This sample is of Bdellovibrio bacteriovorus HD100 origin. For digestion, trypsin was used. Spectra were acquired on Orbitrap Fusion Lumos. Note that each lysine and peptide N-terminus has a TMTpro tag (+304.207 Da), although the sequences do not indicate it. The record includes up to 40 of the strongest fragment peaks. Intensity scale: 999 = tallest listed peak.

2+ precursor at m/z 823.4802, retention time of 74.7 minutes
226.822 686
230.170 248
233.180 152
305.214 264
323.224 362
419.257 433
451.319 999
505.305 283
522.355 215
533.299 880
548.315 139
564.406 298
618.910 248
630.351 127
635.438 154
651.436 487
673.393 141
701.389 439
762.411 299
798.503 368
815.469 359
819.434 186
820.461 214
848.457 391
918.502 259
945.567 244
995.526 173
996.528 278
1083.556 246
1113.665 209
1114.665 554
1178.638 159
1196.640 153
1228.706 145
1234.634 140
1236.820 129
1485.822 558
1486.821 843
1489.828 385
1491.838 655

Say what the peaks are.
[(451.319, "y1"), (564.406, "y2"), (651.436, "y3"), (798.503, "y4"), (945.567, "y5"), (1113.665, "y7"), (419.257, "b1"), (533.299, "b2"), (630.351, "b3"), (701.389, "b4"), (848.457, "b5"), (995.526, "b6"), (505.305, "a2"), (673.393, "a4"), (820.461, "a5"), (305.214, "whole tag")]

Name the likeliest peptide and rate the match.
NNPAFFSIK 0.99

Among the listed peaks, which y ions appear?
y1, y2, y3, y4, y5 and y7.

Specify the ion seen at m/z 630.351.
The peak at m/z 630.351 is b3: the first 3 residues (NNP), charge 1+.

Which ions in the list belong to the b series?
b1, b2, b3, b4, b5 and b6.